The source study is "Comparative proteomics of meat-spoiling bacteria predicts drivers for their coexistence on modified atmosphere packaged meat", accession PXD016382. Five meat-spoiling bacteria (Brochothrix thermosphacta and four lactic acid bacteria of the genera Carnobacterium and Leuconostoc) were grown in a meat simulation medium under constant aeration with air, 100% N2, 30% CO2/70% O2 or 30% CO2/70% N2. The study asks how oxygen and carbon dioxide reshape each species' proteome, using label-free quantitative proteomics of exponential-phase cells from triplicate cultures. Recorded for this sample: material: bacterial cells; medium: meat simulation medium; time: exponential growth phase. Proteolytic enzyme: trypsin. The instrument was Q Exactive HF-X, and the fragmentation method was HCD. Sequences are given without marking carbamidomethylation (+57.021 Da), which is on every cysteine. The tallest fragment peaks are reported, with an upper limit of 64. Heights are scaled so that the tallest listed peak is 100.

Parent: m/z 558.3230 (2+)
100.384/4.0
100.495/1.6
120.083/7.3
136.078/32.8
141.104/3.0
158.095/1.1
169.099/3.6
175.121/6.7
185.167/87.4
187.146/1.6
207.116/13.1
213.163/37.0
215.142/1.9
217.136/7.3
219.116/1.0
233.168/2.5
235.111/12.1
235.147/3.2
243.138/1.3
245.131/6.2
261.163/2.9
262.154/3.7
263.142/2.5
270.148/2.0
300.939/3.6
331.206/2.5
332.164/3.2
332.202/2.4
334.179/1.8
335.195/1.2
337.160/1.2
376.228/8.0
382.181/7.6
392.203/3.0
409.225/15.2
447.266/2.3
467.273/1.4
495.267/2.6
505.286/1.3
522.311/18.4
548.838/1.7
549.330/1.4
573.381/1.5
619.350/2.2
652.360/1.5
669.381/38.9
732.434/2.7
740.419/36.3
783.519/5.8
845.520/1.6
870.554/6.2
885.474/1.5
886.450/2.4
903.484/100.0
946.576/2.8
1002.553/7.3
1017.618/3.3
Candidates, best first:
* LVYAFLFSR [99%]
Elemental formula: C56H82N12O12 | Monoisotopic mass: 1114.6175 Da | Share of listed intensity explained: 88% | Bonds covered: 8 of 8 | Protein: Glycosyltransferase (CKN69_00195, A0A7Z8G679) | Residues the ladder does not order: none
Matched peaks: immonium F (120.083) | immonium Y (136.078) | y1-NH3 (158.095) | y1 (175.121) | a2 (185.167) | internal-YA-CO (207.116) | b2 (213.163) | internal-AF (219.116) | internal-FL-CO (233.168) | internal-YA (235.111) | internal-VY-CO (235.147) | y2-NH3 (245.131) | internal-FL (261.163) | y2 (262.154) | internal-VY (263.142) | internal-AFL (332.202) | internal-VYA (334.179) | y5(2+) (335.195) | b3 (376.228) | internal-YAF (382.181) | y3-NH3 (392.203) | y3 (409.225) | b4 (447.266) | internal-YAFL (495.267) | y4-NH3 (505.286) | y4 (522.311) | y5-NH3 (652.360) | y5 (669.381) | y6 (740.419) | y7-H2O (885.474) | y7-NH3 (886.450) | y7 (903.484) | y8 (1002.553)